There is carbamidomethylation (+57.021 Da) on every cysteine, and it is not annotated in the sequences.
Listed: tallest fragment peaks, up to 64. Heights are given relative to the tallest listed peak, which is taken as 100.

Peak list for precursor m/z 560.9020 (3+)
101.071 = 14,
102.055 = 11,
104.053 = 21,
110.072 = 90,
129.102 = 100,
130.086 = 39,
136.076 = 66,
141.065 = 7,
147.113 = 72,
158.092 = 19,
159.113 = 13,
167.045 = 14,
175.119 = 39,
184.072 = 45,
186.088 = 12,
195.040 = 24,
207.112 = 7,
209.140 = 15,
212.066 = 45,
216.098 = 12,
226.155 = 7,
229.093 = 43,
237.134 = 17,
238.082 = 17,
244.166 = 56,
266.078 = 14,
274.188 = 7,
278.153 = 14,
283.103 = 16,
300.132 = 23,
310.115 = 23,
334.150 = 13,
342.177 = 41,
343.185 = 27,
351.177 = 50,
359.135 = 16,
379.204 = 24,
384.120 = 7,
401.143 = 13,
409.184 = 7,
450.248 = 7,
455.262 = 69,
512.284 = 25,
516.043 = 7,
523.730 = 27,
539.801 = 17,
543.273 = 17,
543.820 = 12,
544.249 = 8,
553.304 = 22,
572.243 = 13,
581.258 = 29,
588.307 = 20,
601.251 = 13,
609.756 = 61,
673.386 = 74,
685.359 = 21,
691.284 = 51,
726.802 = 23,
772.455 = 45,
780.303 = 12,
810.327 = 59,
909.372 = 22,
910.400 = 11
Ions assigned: 147.11 (y_1+) | 278.15 (y_2+) | 379.20 (y_3+) | 581.26 (y_5+) | 810.33 (y_7+) | 523.73 (y_9++) | 609.76 (y_11++) | 691.28 (y_12++) | 726.80 (y_13++) | 229.09 (b_2+) | 300.13 (b_3+) | 129.10 (y_1-H2O+) | 130.09 (y_1-NH3+) | 572.24 (y_10-H2O++) | 212.07 (b_2-NH3+) | 283.10 (b_3-NH3+) | 158.09 (internal-NA-CO) | 186.09 (internal-NA) | 209.14 (internal-HV-CO) | 237.13 (internal-HV) | 310.12 (internal-GDH) | 351.18 (internal-HVN) | 409.18 (internal-GDHV) | 104.05 (Imm-M) | 110.07 (Imm-H) | 136.08 (Imm-Y)
Suggested sequence: NNAYGDHVNDSDTMK, probability 99%
Molecular formula: C67H101N21O28S
Share of listed intensity explained: 54%
Bond coverage: 9 of 14
Protein: Uncharacterized protein CXorf66 (CXorf66, Q5JRM2)
Position in protein: 317-331
Neutral mass: 1679.684 Da

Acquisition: This sample is of Homo sapiens origin. Recorded for this sample: material: ejaculated spermatozoa. Proteins were cut into peptides with trypsin. The fragmentation method was HCD.